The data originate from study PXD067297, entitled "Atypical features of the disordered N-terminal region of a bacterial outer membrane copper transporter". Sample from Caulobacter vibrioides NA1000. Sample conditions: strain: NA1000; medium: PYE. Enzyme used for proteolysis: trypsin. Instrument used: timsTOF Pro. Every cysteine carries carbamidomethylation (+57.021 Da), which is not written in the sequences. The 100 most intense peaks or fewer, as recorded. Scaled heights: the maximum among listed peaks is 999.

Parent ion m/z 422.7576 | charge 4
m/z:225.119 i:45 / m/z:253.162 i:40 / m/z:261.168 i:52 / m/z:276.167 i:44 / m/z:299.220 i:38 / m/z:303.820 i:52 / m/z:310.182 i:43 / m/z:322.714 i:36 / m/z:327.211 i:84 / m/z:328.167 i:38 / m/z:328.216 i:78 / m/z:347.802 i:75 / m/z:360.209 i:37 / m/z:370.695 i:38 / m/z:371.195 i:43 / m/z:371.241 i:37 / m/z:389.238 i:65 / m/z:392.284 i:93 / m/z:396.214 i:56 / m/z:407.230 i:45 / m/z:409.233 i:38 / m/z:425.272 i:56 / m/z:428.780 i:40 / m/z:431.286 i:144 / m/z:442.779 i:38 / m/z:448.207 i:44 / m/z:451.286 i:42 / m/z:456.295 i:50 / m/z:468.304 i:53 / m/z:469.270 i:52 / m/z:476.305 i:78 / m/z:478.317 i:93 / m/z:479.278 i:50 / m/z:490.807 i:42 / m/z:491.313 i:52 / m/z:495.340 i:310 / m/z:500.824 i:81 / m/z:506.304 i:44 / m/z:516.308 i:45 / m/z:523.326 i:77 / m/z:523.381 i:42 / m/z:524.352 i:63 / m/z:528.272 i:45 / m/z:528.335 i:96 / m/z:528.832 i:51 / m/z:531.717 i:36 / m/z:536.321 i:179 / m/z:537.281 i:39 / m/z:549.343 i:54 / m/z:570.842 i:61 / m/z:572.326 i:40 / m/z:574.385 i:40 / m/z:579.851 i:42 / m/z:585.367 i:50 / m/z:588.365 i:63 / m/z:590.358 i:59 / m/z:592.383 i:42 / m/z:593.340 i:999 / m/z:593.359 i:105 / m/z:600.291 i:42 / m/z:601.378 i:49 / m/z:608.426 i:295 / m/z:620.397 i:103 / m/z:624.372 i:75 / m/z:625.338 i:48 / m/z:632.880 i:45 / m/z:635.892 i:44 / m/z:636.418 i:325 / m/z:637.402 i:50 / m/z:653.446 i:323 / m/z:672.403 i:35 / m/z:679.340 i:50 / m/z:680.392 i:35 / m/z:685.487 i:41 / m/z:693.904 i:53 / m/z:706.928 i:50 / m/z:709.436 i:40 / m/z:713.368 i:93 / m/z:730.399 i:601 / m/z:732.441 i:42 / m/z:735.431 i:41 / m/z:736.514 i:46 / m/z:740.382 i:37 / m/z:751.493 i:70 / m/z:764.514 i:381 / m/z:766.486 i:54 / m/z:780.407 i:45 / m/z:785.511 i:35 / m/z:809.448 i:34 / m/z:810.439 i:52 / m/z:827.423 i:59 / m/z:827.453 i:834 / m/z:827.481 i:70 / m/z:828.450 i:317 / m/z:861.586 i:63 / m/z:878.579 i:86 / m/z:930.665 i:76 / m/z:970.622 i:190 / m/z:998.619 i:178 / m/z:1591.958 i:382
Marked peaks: y2 276.167 | internal-GLR 327.211 | y3-H2O 371.241 | b8²⁺ 431.286 | y8-H2O²⁺ 469.270 | y4 536.321 | y5 593.340 | y11-NH3²⁺ 624.372 | y11²⁺ 632.880 | b13²⁺ 706.928 | y6-NH3 713.368 | y6 730.399 | y7-H2O 809.448 | y7 827.453 | y7 isotope 828.450
Peptide call: PGLRPVLKPHGFLTR, probability 99%
Elemental formula: C79H130N24O17; Explained intensity: 36%; Bond coverage: 6 of 14; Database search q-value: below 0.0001; Protein: Small ribosomal subunit protein uS9 (rpsI, B8H554); Observed mass: 1687.001 Da; Specificity: one end was not made by the enzyme; Order not shown by the fragments: P1-R4, P5-K8, F12-L13, T14-R15